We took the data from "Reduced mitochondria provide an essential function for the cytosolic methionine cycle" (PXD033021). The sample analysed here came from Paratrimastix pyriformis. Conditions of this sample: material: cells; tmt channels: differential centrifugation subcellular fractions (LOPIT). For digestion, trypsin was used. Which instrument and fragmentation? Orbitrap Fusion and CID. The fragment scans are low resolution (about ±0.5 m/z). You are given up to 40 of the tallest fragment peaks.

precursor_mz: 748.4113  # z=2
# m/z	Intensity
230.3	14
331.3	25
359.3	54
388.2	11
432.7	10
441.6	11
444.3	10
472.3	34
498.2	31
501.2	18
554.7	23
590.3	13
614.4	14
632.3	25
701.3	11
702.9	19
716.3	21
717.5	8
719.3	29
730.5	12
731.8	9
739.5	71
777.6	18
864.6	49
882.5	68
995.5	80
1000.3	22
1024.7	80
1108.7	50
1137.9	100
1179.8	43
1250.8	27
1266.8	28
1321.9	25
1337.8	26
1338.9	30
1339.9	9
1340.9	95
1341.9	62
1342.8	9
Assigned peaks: 331.3 is a1; 359.3 is b1; 388.2 is y4; 432.7 is y8²⁺; 444.3 is a2; 472.3 is b2; 501.2 is y5; 614.4 is y6 or b3-H2O; 632.3 is b3; 701.3 is b4-H2O; 719.3 is b4; 739.5 is prec-H2O²⁺; 777.6 is y7; 864.6 is y8; 882.5 is b5; 995.5 is b6; 1024.7 is y9; 1108.7 is b7; 1137.9 is y10; 1179.8 is b8; 1250.8 is b9; 1321.9 is b10
Best match: (+229.16)-ELC(+57.02)SYLLAAAR [confident]
PTMs: a TMT 6/10/11-plex tag on the N-terminus and carbamidomethylation on C3; Chemical formula: C63[13C]4H111N16[15N]O19S; Calculated mass: 1494.8067 Da; Precursor error: +0.9 ppm; Explained intensity: 66%; Cleavages seen: 10 of 10; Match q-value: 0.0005; Precursor neutral mass: 1494.808 Da; Cleavage: one end was not made by the enzyme; Order not fixed by the main ion series: none